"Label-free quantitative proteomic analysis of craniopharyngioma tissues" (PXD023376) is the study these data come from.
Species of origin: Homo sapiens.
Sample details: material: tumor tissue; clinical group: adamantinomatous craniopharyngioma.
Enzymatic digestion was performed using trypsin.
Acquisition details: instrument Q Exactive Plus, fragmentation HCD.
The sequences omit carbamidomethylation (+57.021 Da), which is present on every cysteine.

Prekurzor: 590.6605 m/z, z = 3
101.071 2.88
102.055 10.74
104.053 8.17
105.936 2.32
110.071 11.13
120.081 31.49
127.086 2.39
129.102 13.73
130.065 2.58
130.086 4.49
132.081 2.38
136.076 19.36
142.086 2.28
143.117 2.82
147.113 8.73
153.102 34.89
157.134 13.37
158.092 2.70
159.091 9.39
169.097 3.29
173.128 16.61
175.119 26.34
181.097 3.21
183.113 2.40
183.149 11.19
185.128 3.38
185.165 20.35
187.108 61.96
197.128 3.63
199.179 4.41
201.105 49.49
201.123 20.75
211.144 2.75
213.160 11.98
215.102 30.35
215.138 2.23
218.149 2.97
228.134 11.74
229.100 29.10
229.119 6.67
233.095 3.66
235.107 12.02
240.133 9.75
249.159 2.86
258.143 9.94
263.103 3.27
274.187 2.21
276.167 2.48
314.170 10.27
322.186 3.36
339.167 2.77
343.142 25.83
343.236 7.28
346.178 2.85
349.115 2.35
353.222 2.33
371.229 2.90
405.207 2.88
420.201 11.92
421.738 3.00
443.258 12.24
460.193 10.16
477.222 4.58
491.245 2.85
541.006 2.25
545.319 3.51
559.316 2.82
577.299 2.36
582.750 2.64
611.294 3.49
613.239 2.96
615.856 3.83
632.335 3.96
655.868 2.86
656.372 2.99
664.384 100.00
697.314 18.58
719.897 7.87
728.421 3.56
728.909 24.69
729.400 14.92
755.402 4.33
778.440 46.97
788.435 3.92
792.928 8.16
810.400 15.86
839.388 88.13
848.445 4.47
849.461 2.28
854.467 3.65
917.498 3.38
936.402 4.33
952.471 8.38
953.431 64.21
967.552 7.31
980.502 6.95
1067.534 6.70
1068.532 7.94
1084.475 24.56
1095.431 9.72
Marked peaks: y1 +R (175.119); y2 +V (274.187); y6 (848.445); y8++ +LR (559.316); y9++ +L (615.856); y10++ +P (664.384); y11++ +E (728.909); y12++ +V (778.440); b2 +DV (215.102); b3 +V (314.170); y1-NH3 (158.092); y10-NH3++ (655.868); y11-H2O++ (719.897); a2 (187.108); imm Q (101.071); imm E (102.055); imm Y (136.076); imm W (159.091); y10-NH3++ iso1 (656.372)
Possible peptides:
#1 DVVEPLLRPQWYVR - confident
PTMs: none
Molecular formula: C83H128N22O21
Theoretical neutral mass: 1768.9624 Da
Precursor error: -1.6 ppm
Share of listed intensity explained: 31%
Backbone bonds with an ion: 8 of 13
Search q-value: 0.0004
Neutral mass: 1768.960 Da